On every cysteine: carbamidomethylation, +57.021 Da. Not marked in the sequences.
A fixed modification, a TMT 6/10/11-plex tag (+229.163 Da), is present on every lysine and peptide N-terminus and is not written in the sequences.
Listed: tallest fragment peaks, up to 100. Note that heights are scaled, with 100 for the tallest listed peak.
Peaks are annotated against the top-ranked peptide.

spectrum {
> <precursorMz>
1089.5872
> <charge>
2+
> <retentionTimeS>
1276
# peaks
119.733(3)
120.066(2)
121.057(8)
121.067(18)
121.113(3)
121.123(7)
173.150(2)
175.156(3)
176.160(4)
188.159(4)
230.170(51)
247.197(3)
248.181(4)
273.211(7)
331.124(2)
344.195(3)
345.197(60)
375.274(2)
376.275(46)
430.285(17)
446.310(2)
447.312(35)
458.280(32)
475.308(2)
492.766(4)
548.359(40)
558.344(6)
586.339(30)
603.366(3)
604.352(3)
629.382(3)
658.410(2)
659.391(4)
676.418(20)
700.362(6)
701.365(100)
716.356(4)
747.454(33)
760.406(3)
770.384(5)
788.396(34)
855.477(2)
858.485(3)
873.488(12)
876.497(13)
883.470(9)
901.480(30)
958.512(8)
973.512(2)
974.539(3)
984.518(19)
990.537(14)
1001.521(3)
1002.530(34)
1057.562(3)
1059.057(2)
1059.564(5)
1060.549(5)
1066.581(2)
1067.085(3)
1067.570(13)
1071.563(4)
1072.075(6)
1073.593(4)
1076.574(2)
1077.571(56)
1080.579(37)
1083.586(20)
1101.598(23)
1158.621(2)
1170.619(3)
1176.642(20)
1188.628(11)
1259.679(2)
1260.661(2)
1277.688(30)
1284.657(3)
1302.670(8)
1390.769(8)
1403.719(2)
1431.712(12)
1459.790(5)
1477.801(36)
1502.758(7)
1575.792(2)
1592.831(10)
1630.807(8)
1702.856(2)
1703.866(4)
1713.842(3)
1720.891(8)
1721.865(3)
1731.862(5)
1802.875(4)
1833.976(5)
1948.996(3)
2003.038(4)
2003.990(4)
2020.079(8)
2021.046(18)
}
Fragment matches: [(230.170, "cleaved tag"), (331.124, "int(QDS)"), (345.197, "b1"), (376.275, "y1"), (430.285, "a2"), (447.312, "y2"), (458.280, "b2"), (548.359, "y3"), (558.344, "a3"), (586.339, "b3"), (658.410, "y4-H2O"), (659.391, "y4-NH3"), (676.418, "y4"), (701.365, "b4"), (747.454, "y5"), (760.406, "a5"), (770.384, "b5-H2O"), (788.396, "b5"), (858.485, "y6-H2O"), (873.488, "a6"), (876.497, "y6"), (883.470, "b6-H2O"), (901.480, "b6"), (973.512, "y7-NH3"), (974.539, "a7"), (984.518, "b7-H2O"), (990.537, "y7"), (1002.530, "b7"), (1059.564, "y8-H2O"), (1060.549, "y8-NH3"), (1077.571, "y8"), (1080.579, "prec-H2O++"), (1083.586, "b8-H2O"), (1101.598, "b8"), (1158.621, "y9-H2O"), (1170.619, "b9-H2O"), (1176.642, "y9"), (1188.628, "b9"), (1259.679, "y10-H2O"), (1260.661, "y10-NH3"), (1277.688, "y10"), (1284.657, "b10-H2O"), (1302.670, "b10"), (1390.769, "y11"), (1403.719, "a11"), (1431.712, "b11"), (1459.790, "y12-H2O"), (1477.801, "y12"), (1502.758, "b12"), (1575.792, "y13-NH3"), (1592.831, "y13"), (1630.807, "b13"), (1703.866, "y14-NH3"), (1713.842, "b14-H2O"), (1720.891, "y14"), (1731.862, "b14"), (1833.976, "y15")]
Ranking:
  DIQDSLTVSNEAQTAK: secure
Theoretical neutral mass: 2177.1581 Da
Precursor error: +0.8 ppm
Share of listed intensity explained: 84%
Cleavages seen: 15 of 15
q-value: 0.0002
Protein match: F-actin-capping protein subunit alpha-2 (CAPZA2, P28497)
Protein's organism: Gallus gallus
Residues the ladder does not order: none

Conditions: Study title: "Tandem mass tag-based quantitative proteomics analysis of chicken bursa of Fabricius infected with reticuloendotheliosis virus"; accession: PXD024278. Sample: Gallus gallus. Conditions of this sample: strain: specific-pathogen-free chicken; material: bursa of Fabricius; fraction: 5. The sample was digested using trypsin. Measured on Q Exactive Plus (HCD).